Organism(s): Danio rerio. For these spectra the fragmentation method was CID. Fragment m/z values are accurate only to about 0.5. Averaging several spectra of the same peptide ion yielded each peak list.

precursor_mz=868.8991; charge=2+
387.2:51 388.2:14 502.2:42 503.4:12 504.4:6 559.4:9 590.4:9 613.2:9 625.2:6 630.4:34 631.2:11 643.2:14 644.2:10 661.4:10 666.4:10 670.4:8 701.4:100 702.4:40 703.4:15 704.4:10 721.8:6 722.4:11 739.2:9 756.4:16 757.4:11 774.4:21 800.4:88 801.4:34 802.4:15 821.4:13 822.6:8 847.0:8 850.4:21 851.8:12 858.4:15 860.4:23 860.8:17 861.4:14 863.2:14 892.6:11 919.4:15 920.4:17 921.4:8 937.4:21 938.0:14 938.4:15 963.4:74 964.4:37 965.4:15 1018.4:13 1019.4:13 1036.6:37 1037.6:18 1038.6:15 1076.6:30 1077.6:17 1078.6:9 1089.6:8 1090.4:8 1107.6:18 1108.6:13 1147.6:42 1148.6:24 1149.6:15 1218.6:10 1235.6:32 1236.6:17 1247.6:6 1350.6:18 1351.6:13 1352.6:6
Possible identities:
* SQDC[+57.0215]VALYVAQDPDR (prob. 0.99)
Modifications: carbamidomethylation on C4; Monoisotopic mass: 1735.7835 Da; Explained intensity: 69%; Cleavages seen: 8 of 14; Order not fixed by the main ion series: S1-V5, P13-R15
Ions assigned: 701.4 is y6; 800.4 is y7; 963.4 is y8; 387.2 is y3; 1147.6 is y10; 502.2 is y4; 702.4 is y6 isotope; 1036.6 is b9; 964.4 is y8 isotope; 801.4 is y7 isotope; 630.4 is y5; 1235.6 is b11; 1076.6 is y9; 1148.6 is y10 isotope; 937.4 is b8; 774.4 is b7; 1107.6 is b10; 1350.6 is b12; 1037.6 is b9 isotope; 920.4 is b8-NH3; 1077.6 is y9 isotope; 1236.6 is b11 isotope; 756.4 is b7-H2O; 919.4 is b8-H2O; 388.2 is y3 isotope; 643.2 is b6-H2O; 1351.6 is b12 isotope; 1018.4 is b9-H2O; 1108.6 is b10 isotope; 503.4 is y4 isotope; 1218.6 is b11-NH3; 661.4 is b6; 1089.6 is b10-H2O; 921.4 is b8-NH3 isotope